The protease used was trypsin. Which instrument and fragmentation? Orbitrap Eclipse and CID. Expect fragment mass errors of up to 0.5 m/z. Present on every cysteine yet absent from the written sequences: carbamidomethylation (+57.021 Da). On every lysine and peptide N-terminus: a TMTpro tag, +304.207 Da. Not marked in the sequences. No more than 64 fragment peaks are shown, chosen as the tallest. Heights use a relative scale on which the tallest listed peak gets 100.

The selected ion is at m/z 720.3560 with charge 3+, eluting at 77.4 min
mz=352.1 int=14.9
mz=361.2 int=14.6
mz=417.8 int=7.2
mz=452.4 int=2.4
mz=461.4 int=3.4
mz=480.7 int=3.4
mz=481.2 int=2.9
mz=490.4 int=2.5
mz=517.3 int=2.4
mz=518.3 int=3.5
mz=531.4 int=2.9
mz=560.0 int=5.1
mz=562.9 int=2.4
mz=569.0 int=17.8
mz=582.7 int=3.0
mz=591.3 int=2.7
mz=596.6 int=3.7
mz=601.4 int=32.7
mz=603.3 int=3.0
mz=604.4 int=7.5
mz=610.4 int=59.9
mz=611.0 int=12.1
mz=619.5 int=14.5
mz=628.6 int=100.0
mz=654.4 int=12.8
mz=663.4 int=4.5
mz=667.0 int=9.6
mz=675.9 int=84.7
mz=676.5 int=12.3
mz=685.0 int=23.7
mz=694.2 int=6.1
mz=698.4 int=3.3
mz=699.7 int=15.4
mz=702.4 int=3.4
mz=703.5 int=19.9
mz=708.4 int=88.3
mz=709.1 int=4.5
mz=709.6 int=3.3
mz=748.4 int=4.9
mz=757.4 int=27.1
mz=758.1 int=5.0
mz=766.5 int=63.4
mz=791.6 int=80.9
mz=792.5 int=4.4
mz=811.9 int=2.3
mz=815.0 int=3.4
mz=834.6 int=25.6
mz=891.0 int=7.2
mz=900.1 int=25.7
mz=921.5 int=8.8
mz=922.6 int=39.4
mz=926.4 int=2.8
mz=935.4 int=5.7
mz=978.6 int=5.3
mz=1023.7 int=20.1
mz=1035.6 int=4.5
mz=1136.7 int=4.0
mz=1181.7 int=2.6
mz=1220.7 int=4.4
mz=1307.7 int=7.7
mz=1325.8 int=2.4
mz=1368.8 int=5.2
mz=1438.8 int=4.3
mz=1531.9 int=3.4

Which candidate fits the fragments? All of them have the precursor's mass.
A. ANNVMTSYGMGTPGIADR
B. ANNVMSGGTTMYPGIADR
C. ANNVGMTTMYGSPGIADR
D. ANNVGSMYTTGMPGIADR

Option B, ANNVMSGGTTMYPGIADR. Tally of matched b and y ions: 12 for A, 23 for B, 9 for C and 10 for D.

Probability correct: 0.99
Fragment ions:
361.2,y3
490.4,b2
531.4,y5
560.0,b9-H2O^2+
562.9,y10^2+
569.0,b9^2+
604.4,b3
610.4,b10-H2O^2+ or y6-H2O
619.5,b10^2+
628.6,y6
654.4,y13-H2O^2+
663.4,y13^2+
675.9,b11-H2O^2+
685.0,b11^2+
703.5,b4
757.4,b12-H2O^2+
766.5,b12^2+
791.6,y7
792.5,y7 M+1
815.0,b13^2+
834.6,b5
900.1,b15^2+
921.5,b6
922.6,y8
978.6,b7
1023.7,y9
1035.6,b8
1136.7,b9
1181.7,y11
1307.7,y13-H2O
1325.8,y13
1368.8,b11
1438.8,y14-H2O
1531.9,b12